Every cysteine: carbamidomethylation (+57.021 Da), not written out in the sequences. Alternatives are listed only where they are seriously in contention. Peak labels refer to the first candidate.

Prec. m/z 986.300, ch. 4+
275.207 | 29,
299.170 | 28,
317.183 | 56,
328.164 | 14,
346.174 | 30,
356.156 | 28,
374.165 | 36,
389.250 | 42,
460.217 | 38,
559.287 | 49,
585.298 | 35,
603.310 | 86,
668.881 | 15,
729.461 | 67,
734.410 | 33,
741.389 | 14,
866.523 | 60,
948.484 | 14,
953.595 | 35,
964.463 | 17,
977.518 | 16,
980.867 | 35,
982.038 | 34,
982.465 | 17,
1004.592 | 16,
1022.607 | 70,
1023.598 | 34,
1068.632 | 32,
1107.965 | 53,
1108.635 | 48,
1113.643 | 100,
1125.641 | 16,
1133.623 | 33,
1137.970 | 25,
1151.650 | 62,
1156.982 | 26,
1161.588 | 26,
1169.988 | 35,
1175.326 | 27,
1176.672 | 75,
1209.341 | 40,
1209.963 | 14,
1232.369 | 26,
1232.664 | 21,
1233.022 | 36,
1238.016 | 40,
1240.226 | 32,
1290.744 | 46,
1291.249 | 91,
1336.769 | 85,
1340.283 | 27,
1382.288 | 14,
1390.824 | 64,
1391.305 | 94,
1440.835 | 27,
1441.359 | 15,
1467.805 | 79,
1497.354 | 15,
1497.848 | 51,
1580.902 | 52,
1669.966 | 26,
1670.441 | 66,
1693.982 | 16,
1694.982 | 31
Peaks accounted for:
275.207 y2 +KK
389.250 y3 +N
729.461 y7
866.523 y8 +H
1022.607 y10 +GV
1151.650 y11 +E
1336.769 y13 +GK
668.881 y13²⁺
1467.805 y14 +M
734.410 y14²⁺
1580.902 y15 +L
1693.982 y16 +L
1125.641 y21²⁺
1240.226 y23²⁺ +KT
1290.744 y24²⁺ +T
1340.283 y25²⁺ +V
1390.824 y26²⁺ +T
1497.354 y28²⁺ +NV
1669.966 y31²⁺ +PTF
1113.643 y31³⁺
1175.326 y34³⁺ +GGA
1238.016 y36³⁺ +ST
317.183 b3 +TKS
603.310 b7
948.484 b10 +PTF
1161.588 b12 +NV
1133.623 y11-H2O
1382.288 y26-NH3²⁺
299.170 b3-H2O
585.298 b7-H2O
328.164 PTF-H2O internal
346.174 PTF internal
460.217 PTFN internal
559.287 PTFNV internal
1291.249 y24²⁺ iso1
1497.848 y28²⁺ iso1
1694.982 y16 iso1
Peptide call: TKSTGGAPTFNVTVTKTDKTLVLLMGKEGVHGGLINKK selected as M+1
Posterior probability: 0.90
Lower-ranked matches: n/a
Formula: C174H298N48O53S; Intensity explained: 64%; Bonds covered: 20 of 37; Protein match: Profilin-1 (PFN1, P07737); Residues: 90-127; Order not shown by the fragments: T1-K2, G5-A7, P8-F10, N11-V12, K16-T17, D18-V22, G26-K27, G29-V30, G32-I35

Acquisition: This sample is of Homo sapiens origin. Protein cleavage by trypsin. Fragmentation used: HCD.